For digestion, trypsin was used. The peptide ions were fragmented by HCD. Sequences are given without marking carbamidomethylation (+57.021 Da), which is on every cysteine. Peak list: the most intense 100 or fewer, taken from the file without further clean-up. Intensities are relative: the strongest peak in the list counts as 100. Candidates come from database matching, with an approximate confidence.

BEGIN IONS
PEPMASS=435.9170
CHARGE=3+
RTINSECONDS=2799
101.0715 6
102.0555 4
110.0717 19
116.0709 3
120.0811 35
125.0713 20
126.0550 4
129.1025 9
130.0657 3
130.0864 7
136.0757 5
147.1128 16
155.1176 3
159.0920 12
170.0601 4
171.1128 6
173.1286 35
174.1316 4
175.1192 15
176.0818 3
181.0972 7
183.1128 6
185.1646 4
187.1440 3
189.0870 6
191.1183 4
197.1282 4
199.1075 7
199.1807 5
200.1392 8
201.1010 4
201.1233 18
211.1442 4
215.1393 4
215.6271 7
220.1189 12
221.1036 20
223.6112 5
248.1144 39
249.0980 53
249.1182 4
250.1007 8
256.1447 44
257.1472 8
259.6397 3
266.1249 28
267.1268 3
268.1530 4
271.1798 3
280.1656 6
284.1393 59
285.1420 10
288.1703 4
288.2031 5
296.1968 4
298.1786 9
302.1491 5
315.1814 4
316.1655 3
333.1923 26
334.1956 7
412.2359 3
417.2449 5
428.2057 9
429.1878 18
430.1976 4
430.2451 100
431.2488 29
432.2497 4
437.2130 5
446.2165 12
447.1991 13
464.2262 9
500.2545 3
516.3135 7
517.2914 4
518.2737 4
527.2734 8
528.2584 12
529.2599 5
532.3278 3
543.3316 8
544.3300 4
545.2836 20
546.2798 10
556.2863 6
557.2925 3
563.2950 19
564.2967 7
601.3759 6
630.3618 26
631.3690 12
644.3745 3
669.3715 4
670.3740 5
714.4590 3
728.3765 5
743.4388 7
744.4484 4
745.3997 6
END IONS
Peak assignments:
a1 101.0715
immonium H 110.0717
y1-H2O 129.1025
y1-NH3 130.0864
y1 147.1128
immonium W 159.0920
PT-CO internal 171.1128
TV-CO internal 173.1286
TV-CO internal 13C 174.1316
PT-H2O internal 181.0972
TV-H2O internal 183.1128
PT internal 199.1075
TV internal 201.1233
LP internal 211.1442
y3^2 215.6271
b4-H2O^2 223.6112
b2-H2O 248.1144
b2-NH3 249.0980
b2-H2O 13C 249.1182
b2-NH3 13C 250.1007
PW-CO internal 256.1447
PW-CO internal 13C 257.1472
b2 266.1249
b2 13C 267.1268
PTV-H2O internal 280.1656
PW internal 284.1393
PW internal 13C 285.1420
PTV internal 298.1786
y2-H2O 315.1814
y2-NH3 316.1655
y2 333.1923
y2 13C 334.1956
y3-H2O 412.2359
y3 430.2451
y3 13C 431.2488
y3 13C2 432.2497
b4-H2O 446.2165
b4-NH3 447.1991
b4 464.2262
y4 543.3316
y4 13C 544.3300
b5-H2O 545.2836
b5 563.2950
b5 13C 564.2967
y5 630.3618
y5 13C 631.3690
y6 743.4388
y6 13C 744.4484
b7-H2O 745.3997
Suggested sequence: QHPTVLSLPWK
Posterior probability: 0.99
Modified residues: none
Formula: C62H96N16O15
Calculated monoisotopic mass: 1304.7241 Da
Intensity explained: 69%
Observed mass: 1304.729 Da